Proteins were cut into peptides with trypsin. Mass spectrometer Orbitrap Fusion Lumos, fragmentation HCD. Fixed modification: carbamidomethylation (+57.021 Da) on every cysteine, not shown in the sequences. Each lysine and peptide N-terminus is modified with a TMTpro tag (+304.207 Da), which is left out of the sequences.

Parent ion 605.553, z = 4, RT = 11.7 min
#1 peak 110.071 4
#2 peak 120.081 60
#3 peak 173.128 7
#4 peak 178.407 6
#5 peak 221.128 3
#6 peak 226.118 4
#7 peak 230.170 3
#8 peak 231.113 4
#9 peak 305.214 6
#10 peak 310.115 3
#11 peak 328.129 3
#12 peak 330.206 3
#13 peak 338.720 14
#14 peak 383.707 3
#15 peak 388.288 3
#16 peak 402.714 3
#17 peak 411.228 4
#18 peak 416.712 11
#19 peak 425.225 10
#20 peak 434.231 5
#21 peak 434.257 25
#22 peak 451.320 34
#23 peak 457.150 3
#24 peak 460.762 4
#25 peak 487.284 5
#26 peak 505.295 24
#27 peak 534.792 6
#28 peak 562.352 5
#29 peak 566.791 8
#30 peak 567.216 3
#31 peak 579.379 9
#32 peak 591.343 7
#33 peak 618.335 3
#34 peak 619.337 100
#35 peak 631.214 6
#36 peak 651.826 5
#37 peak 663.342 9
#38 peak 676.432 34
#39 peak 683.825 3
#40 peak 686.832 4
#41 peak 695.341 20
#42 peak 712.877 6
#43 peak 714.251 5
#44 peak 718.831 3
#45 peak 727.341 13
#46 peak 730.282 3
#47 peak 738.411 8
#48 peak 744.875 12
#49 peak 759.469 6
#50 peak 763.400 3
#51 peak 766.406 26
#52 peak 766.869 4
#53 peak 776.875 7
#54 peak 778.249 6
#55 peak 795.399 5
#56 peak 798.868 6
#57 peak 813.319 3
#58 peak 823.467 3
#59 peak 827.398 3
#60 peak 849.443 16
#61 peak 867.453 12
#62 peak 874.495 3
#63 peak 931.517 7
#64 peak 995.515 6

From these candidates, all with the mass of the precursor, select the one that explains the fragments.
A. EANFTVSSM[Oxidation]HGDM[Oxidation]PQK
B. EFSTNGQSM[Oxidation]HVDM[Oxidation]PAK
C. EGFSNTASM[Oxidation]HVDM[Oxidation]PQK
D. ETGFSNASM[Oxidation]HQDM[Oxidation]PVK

A, i.e. EANFTVSSM[Oxidation]HGDM[Oxidation]PQK. Matched b and y ions by option: 17 for A, 2 for B, 7 for C and 2 for D.

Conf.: very strong, 99%
Marked peaks: 451.320 (y1+), 579.379 (y2+), 676.432 (y3+), 338.720 (y3++), 823.467 (y4+), 995.515 (y6+), 566.791 (y7++), 683.825 (y9++), 727.341 (y10++), 776.875 (y11++), 827.398 (y12++), 434.257 (b1+), 505.295 (b2+), 619.337 (b3+), 766.406 (b4+), 867.453 (b5+), 798.868 (b12++), 562.352 (y2-NH3+), 330.206 (y3-NH3++), 759.469 (y4-CH4SO+), 874.495 (y5-CH4SO+), 931.517 (y6-CH4SO+), 534.792 (y7-CH4SO++), 651.826 (y9-CH4SO++), 695.341 (y10-CH4SO++), 718.831 (y10-NH3++), 744.875 (y11-CH4SO++), 795.399 (y12-CH4SO++), 487.284 (b2-H2O+), 849.443 (b5-H2O+), 591.343 (a3+), 738.411 (a4+), 226.118 (internal-PQ), 310.115 (internal-HGD), 457.150 (internal-M[Oxidation]HGD), 110.071 (imm(H)), 120.081 (imm(F)), 305.214 (whole tag)